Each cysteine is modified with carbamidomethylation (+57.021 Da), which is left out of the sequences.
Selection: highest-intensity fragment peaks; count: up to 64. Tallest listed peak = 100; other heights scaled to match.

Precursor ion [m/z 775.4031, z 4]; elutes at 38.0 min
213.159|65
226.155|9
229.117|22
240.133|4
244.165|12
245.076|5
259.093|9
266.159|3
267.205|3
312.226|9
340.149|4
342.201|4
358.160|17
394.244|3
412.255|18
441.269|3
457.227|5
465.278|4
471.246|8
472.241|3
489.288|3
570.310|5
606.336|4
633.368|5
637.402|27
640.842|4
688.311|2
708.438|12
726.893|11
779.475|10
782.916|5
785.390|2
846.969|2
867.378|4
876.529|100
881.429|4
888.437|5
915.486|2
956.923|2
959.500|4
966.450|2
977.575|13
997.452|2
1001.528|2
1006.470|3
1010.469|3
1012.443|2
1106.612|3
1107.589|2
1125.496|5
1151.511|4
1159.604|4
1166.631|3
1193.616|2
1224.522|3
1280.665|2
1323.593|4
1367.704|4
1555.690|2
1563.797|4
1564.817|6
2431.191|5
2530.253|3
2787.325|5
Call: VLVEEVEDEDLHKPVSSSETPAAPKPAPK
Match confidence: confident, 99%
Mods: none; Error: +0.4 ppm; Explained intensity: 77%; Bonds covered: 14 of 28; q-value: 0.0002; Protein's organism: Sordaria macrospora; Residues the ladder does not order: V1-L2, V6-V15, P24-K25, P26-A27, P28-K29
Identified fragments:
213.159|65 "b2"
226.155|9 "y2-H2O"
229.117|22 "int(VE)"
240.133|4 "int(PAA)"
244.165|12 "y2"
245.076|5 "int(ED)"
259.093|9 "int(EE)"
266.159|3 "int(HK)"
267.205|3 "?"
312.226|9 "b3"
340.149|4 "int(VEE-H2O)"
342.201|4 "int(LVE)"
358.160|17 "int(VEE)"
394.244|3 "y4-H2O"
412.255|18 "y4"
441.269|3 "b4"
457.227|5 "int(VEEV)"
465.278|4 "int(PAAPK)"
471.246|8 "int(LVEE)"
472.241|3 "?"
489.288|3 "y10(2+)"
570.310|5 "b5"
606.336|4 "?"
633.368|5 "?"
637.402|27 "y6"
640.842|4 "y13(2+)"
688.311|2 "?"
708.438|12 "y7"
726.893|11 "?"
779.475|10 "y8"
782.916|5 "?"
785.390|2 "?"
846.969|2 "?"
867.378|4 "?"
876.529|100 "y9"
881.429|4 "?"
888.437|5 "?"
915.486|2 "?"
956.923|2 "?"
959.500|4 "?"
966.450|2 "?"
977.575|13 "y10"
997.452|2 "?"
1001.528|2 "?"
1006.470|3 "?"
1010.469|3 "?"
1012.443|2 "?"
1106.612|3 "y11"
1107.589|2 "?"
1125.496|5 "?"
1151.511|4 "?"
1159.604|4 "?"
1166.631|3 "?"
1193.616|2 "?"
1224.522|3 "?"
1280.665|2 "y13"
1323.593|4 "?"
1367.704|4 "y14"
1555.690|2 "?"
1563.797|4 "?"
1564.817|6 "?"
2431.191|5 "?"
2530.253|3 "?"
2787.325|5 "y26"

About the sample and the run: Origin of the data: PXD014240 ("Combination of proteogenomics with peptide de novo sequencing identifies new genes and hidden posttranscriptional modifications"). organism=Sordaria macrospora. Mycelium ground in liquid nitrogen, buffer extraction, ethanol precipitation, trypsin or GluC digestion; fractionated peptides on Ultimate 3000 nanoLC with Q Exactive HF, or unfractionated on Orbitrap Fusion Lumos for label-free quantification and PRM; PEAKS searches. Sample conditions: strain: R19027 (wild type); genotype: wild type; genome: PRJNA391581; material: mycelium; time: 7 days; medium: BMM liquid medium; method: trypsin digestion, pH 8. Proteins were proteolysed with trypsin.